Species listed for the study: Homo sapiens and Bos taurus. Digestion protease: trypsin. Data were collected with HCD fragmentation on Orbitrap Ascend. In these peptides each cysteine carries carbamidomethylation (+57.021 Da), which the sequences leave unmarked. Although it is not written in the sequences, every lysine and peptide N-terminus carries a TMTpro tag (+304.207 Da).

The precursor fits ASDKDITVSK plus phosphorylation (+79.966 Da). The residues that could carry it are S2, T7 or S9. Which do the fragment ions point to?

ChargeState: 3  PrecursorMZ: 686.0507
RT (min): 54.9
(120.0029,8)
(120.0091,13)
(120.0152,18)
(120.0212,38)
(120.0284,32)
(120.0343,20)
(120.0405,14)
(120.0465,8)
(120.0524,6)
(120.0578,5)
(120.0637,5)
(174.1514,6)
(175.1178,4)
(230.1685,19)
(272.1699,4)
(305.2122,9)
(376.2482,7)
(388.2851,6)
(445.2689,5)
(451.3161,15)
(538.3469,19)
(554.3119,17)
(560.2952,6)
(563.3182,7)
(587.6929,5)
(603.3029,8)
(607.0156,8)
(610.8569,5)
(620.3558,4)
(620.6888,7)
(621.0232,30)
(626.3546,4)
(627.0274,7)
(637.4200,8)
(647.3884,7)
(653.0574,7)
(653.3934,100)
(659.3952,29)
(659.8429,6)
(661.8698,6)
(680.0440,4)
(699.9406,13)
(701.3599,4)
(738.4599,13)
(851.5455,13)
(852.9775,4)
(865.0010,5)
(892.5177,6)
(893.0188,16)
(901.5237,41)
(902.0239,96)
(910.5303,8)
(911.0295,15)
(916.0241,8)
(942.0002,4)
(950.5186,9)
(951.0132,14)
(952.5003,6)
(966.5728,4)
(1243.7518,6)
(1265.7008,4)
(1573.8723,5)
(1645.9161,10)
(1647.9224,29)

The site is S2, that is, AS(ph)DKDITVSK. The observation of y7^2 at 699.9406, y4 at 738.4599 and y5 at 851.5455 is consistent with S2 and inconsistent with T7. S2, not S9, is consistent with y2 at 538.3469, y7^2 at 699.9406 and y5 at 851.5455.

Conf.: confident, 99%
Fragment ions: 653.39 = precursor-H3PO4^3 | 538.35 = y2 | 554.31 = b5-H3PO4^2 | 451.32 = y1 | 699.94 = y7^2 | 851.55 = y5 | 738.46 = y4 | 305.21 = tag ion | 637.42 = y3 | 603.30 = b5^2 | 376.25 = b1 | 560.30 = b3-H3PO4 | 659.84 = b6^2 | 445.27 = b2-H3PO4 | 610.86 = b6-H3PO4^2 | 680.04 = precursor-H2O^3 | 966.57 = y6 | 701.36 = b7-H2O^2